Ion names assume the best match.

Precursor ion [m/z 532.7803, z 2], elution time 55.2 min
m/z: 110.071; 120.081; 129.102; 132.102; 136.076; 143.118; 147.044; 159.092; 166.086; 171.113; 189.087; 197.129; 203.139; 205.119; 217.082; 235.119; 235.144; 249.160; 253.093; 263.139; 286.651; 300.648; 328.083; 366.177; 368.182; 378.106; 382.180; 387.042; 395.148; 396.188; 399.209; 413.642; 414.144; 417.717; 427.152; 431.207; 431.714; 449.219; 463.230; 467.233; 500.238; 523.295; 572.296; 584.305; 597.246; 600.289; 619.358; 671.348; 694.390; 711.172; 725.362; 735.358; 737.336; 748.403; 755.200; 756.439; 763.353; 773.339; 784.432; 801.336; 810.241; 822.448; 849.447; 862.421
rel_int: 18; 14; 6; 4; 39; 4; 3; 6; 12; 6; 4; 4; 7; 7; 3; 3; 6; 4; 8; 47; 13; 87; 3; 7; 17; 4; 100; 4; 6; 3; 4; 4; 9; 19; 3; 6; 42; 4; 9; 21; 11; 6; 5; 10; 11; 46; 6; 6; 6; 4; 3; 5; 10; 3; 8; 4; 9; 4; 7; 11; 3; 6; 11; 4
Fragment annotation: 132.102 y1 +L | 203.139 y2 +A | 253.093 b2 +HD | 366.177 b3 +L | 463.230 b4 +P | 600.289 b5 +H | 300.648 b5++ | 763.353 b6 +Y | 382.180 b6++ | 862.421 b7 +V | 431.714 b7++ | 467.233 b8++ +A | 572.296 a5 | 735.358 a6 | 143.118 int. VA-CO | 171.113 int. VA | 235.119 int. PH | 235.144 int. YV-CO | 263.139 int. YV | 110.071 immonium H | 136.076 immonium Y
Possible identities:
- HDLPHYVAL | very high, 99%
Theoretical neutral mass: 1063.5451 Da
Error: +0.9 ppm
Bond coverage: 7 of 8
Precursor neutral mass: 1063.546 Da

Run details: Sampled organism(s): Homo sapiens. Proteolytic digestion was not part of the sample preparation. Acquisition details: instrument Orbitrap Fusion Lumos, fragmentation HCD.